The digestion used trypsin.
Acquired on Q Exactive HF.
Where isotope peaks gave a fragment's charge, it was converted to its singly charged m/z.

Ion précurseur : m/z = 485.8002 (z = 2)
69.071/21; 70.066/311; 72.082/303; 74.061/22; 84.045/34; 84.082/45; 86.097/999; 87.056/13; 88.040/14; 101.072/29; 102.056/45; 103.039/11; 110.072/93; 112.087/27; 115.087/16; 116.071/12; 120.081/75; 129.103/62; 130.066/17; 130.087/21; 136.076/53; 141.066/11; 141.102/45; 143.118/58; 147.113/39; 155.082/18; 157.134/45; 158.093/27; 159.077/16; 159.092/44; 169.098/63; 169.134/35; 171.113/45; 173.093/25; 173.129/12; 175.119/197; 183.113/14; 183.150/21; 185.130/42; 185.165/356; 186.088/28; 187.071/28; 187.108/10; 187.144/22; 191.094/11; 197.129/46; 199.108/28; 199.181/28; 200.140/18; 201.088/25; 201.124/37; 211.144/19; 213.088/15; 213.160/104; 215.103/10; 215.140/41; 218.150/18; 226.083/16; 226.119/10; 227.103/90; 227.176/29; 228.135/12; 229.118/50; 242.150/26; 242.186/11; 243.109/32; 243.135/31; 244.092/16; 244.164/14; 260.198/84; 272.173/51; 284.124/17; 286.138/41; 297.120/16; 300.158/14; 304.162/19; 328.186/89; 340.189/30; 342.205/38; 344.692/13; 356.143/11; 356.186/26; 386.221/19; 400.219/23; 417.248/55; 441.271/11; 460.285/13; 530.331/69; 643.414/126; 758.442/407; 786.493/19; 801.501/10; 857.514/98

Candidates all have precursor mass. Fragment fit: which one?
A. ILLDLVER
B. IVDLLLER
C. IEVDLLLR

Candidate B. b and y ions that find a matching peak: 4 for A, 10 for B and 4 for C.

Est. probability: 0.99
Interpreted peaks: 72.08 (immonium V), 84.05 (immonium E-H2O), 86.10 (immonium L/I), 88.04 (immonium D), 102.06 (immonium E), 112.09 (immonium R-NH3), 158.09 (y1-NH3), 175.12 (y1), 185.17 (a2), 187.11 (internal-VD-CO), 199.18 (internal-LL-CO), 201.12 (internal-DL-CO), 213.16 (b2), 215.10 (internal-VD), 215.14 (internal-LE-CO), 227.18 (internal-LL), 229.12 (internal-DL), 243.14 (internal-LE), 304.16 (y2), 328.19 (b3), 342.21 (internal-DLL), 400.22 (y3-NH3), 417.25 (y3), 441.27 (b4), 530.33 (y4), 643.41 (y5), 758.44 (y6), 857.51 (y7)